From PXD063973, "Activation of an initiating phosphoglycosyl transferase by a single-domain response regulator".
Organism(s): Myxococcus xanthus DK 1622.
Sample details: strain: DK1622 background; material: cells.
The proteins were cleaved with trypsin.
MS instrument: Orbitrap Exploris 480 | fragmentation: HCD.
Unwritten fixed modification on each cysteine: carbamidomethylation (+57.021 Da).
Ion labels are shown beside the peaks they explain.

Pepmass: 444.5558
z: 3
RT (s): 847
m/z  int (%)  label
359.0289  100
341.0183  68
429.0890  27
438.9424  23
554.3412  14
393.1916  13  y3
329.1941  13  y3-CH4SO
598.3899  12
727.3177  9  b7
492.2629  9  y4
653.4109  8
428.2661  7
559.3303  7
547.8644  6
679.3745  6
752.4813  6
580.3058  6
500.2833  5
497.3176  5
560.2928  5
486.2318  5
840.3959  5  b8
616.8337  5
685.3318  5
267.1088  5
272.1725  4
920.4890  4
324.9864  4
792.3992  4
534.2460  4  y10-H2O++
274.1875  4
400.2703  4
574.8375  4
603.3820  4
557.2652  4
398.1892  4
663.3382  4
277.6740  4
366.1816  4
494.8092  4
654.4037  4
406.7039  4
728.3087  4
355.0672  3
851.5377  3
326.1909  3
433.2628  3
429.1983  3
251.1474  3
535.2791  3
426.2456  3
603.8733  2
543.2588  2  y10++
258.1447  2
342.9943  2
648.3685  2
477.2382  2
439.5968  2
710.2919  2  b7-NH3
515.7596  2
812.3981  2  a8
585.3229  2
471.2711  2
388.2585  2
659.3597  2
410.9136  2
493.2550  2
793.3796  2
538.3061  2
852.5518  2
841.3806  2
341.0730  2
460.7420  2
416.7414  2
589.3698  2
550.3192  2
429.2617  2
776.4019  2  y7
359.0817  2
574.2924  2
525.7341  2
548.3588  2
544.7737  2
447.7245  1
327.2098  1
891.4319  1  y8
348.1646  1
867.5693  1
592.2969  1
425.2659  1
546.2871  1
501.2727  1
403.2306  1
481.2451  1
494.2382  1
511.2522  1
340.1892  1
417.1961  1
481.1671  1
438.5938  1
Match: FVGHDGNIVAM[+15.9949]R
Match confidence: strong, 90%
Precursor mass error: +0.3 ppm; Share of listed intensity explained: 12%; Cleavages seen: 6 of 11; Protein's organism: Myxococcus xanthus; Order taken from the database: F1-V2, G3-H4, G6-N7, A10-R12
Probably co-isolated: TLEHVVVGPPRK, charge 3, m/z 444.60; its peaks: 497.3176 y4, 554.3412 y5, 580.3058 b5, 653.4109 y6, 679.3745 b6, 851.5377 y8